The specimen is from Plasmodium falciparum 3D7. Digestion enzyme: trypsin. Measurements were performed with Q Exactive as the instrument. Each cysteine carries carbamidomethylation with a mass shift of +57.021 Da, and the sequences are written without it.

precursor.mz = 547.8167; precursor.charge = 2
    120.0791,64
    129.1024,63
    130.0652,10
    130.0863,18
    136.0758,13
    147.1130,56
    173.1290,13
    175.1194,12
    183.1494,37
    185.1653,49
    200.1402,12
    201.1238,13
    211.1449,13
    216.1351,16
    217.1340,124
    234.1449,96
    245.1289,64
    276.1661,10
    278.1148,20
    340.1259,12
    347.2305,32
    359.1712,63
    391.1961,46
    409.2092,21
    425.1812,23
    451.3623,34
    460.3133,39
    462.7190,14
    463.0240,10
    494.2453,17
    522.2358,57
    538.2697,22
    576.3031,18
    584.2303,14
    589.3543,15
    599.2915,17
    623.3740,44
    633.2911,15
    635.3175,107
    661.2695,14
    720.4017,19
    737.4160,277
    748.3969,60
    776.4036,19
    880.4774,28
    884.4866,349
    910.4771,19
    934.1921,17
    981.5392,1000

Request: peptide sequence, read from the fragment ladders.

Precursor: m/z 547.8167; charge: 2+; neutral mass: 1093.619 Da.

y ladder as read from the C-terminus, with water plus a proton (19.018) as the base:
y1 147.1130: +128.0952 = K
y2 234.1449: +87.0319 = S
y3 347.2305: +113.0856 = L/I
y4 460.3133: +113.0828 = L/I
y5 623.3740: +163.0607 = Y
y6 737.4160: +114.0420 = N
y7 884.4866: +147.0706 = F
y8 981.5392: +97.0526 = P
The gap from the last y ion to the whole peptide (MH+) is 113.09, which corresponds to L/I

Series: b; read from: N-terminus; start: a proton (1.007):
b2 211.1449: +210.1376 = maybe L/I + P; order not shown
b? 635.3175: +424.1726 = residues left unassigned
b? 748.3969: +113.0794 = L/I
How far from the last b ion to MH+ minus water? 328.22 = residues left unassigned

The peptide in the match is IPFNYLISK, at 1093.617 Da by calculation. The masses do not tell L from I, so that choice is not read from the ladders.

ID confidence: very strong
Annotated peaks: 147.1130 y1 | 234.1449 y2 | 347.2305 y3 | 460.3133 y4 | 623.3740 y5 | 737.4160 y6 | 884.4866 y7 | 981.5392 y8 | 211.1449 b2 | 635.3175 b5 | 748.3969 b6 | 129.1024 y1-H2O | 130.0863 y1-NH3 | 216.1351 y2-H2O | 720.4017 y6-NH3 | 183.1494 a2 | 173.1290 internal-IS-CO | 201.1238 internal-IS | 217.1340 internal-PF-CO | 245.1289 internal-PF | 278.1148 internal-NY | 359.1712 internal-PFN | 391.1961 internal-NYL | 425.1812 internal-FNY | 522.2358 internal-PFNY | 120.0791 imm(F) | 136.0758 imm(Y)